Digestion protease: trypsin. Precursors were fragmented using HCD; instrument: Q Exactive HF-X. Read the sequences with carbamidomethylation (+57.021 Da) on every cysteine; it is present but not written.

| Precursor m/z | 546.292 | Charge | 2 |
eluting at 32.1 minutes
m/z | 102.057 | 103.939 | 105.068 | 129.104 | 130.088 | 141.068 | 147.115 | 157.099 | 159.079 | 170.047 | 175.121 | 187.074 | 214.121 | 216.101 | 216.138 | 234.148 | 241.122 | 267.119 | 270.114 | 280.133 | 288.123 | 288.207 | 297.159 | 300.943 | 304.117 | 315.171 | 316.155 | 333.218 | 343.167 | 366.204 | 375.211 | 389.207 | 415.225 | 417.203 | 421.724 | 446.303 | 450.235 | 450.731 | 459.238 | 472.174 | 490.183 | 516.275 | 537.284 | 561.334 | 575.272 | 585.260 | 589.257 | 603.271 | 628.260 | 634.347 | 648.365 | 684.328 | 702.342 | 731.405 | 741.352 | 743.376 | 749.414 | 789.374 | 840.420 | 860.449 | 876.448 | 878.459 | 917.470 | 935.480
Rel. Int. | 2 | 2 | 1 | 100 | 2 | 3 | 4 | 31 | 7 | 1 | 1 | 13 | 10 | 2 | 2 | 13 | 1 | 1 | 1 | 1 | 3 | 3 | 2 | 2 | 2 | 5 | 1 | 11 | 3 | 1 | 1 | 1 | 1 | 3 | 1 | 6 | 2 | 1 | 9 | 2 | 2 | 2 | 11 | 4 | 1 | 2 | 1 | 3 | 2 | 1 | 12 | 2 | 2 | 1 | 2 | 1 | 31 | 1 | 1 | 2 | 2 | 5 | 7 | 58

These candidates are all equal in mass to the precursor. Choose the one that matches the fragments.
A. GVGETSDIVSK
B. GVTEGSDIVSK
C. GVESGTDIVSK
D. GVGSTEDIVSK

Result: A, GVGETSDIVSK.

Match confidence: secure
Labelled peaks: {"y1": 147.115, "y2": 234.148, "y3": 333.218, "y4": 446.303, "y5": 561.334, "y6": 648.365, "y7": 749.414, "y7^2": 375.211, "y8": 878.459, "y9": 935.480, "b2": 157.099, "b3": 214.121, "b4": 343.167, "y1-17": 130.088, "y2-18": 216.138, "y7-18": 731.405, "y7-18^2": 366.204, "y8-18": 860.449, "y9-18": 917.470, "y9-18^2": 459.238, "b7-18": 628.260, "b8-18": 741.352, "b9-18": 840.420, "a2": 129.104, "a4": 315.171, "p-18^2": 537.284, "int(GE-28)": 159.079, "int(GE)": 187.074, "int(GET-18)": 270.114, "int(GET)": 288.123, "int(TSD)": 304.117, "int(SDI)": 316.155, "int(SDIV)": 415.225, "int(TSDI)": 417.203, "imm(E)": 102.057}